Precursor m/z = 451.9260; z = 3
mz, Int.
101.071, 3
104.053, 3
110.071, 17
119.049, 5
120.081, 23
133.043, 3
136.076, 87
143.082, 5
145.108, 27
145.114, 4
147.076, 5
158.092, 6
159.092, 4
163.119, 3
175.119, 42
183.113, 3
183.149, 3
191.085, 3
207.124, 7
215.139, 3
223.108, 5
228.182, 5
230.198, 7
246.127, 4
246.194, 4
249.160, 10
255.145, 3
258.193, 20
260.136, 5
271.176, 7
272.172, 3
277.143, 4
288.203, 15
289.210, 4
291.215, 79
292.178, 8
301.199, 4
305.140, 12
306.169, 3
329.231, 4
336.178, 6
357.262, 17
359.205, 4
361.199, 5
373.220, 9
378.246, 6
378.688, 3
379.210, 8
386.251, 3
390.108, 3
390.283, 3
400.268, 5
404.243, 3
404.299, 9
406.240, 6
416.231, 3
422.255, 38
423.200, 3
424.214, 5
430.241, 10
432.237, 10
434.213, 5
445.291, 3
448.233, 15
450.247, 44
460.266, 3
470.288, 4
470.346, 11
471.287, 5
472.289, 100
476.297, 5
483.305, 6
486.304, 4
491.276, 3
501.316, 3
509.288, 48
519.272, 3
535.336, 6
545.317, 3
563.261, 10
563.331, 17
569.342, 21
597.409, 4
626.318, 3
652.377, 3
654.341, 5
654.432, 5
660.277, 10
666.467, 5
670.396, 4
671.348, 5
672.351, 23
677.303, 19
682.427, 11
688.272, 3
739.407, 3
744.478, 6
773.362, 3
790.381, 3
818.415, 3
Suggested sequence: [+144.1021]-LVDPLYSMK[+144.1021] (0.99)
Mods: an iTRAQ 4-plex tag on the N-terminus and an iTRAQ 4-plex tag on K9
Calculated monoisotopic mass: 1352.7617 Da
Error: -4.1 ppm
Explained intensity: 47%
Species: Mus musculus
Measured neutral mass: 1352.756 Da
Order taken from the database: none
What each peak is:
291.22: y_1
422.26: y_2
509.29: y_3
255.15: y_3^2+
672.35: y_4
258.19: b_1
357.26: b_2
472.29: b_3
569.34: b_4
682.43: b_5
404.24: y_2-H2O
491.28: y_3-H2O
654.34: y_4-H2O
230.20: a_1
654.43: a_5
104.05: Imm-M
136.08: Imm-Y
145.11: whole tag

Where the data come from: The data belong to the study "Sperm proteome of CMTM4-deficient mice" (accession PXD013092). The sample was sourced from Mus musculus. Pooled sperm proteins reduced with DTT, alkylated with iodoacetamide, trypsin digested overnight, iTRAQ labelled; analysed on a Q Exactive. Experimental condition: material: sperm; itraq mix: Cmtm4 knockout and wild type. Protease used: trypsin. Which instrument? Q Exactive.